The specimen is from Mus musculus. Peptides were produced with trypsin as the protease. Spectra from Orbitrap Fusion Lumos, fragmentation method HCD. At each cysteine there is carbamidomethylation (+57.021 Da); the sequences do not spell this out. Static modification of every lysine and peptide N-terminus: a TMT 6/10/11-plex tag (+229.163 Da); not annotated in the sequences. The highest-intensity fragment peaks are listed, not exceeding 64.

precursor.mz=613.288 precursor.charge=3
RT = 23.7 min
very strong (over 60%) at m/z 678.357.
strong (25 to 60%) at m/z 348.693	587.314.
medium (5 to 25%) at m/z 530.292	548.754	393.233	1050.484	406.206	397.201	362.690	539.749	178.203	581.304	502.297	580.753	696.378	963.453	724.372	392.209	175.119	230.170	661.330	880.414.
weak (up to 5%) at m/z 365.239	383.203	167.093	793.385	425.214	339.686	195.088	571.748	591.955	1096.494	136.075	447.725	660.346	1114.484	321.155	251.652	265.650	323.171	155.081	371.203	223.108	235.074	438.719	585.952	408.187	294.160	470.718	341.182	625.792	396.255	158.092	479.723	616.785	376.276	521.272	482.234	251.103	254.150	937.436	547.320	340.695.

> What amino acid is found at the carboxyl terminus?
Arginine [R].

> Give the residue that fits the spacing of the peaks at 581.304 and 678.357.
Difference 97.053, in line with proline (P) (residue mass 97.053).

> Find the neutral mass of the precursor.
Taking the proton mass 1.00728 off the m/z and then multiplying by 3 gives 1836.842 Da.

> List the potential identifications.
{"YHGHSM[Oxidation]SDPGVSYR": "secure"}

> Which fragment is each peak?
136.075 (Y immonium), 155.081 (int. PG), 158.092 (y1-NH3), 167.093 (int. HG-CO), 175.119 (y1), 195.088 (int. HG), 223.108 (int. SY-CO), 230.170 (intact tag), 235.074 (int. SM[Oxidation]), 251.103 (int. SY), 254.150 (int. PGV), 265.650 (b2²⁺), 294.160 (b3²⁺), 321.155 (y2-NH3), 339.686 (y6²⁺), 341.182 (int. PGVS), 362.690 (b4²⁺), 365.239 (a1), 393.233 (b1), 406.206 (b5²⁺), 408.187 (y3-NH3), 425.214 (y3), 470.718 (b6-H2O²⁺), 479.723 (b6²⁺), 502.297 (a2), 530.292 (b2), 571.748 (b8-H2O²⁺), 580.753 (b8²⁺), 581.304 (y5), 587.314 (b3), 591.955 (precursor-CH4SO³⁺), 660.346 (y6-H2O), 661.330 (y6-NH3), 678.357 (y6), 696.378 (a4), 724.372 (b4), 793.385 (y7), 880.414 (y8), 963.453 (y9-CH4SO), 1050.484 (y10-CH4SO), 1096.494 (b8-CH4SO), 1114.484 (y10)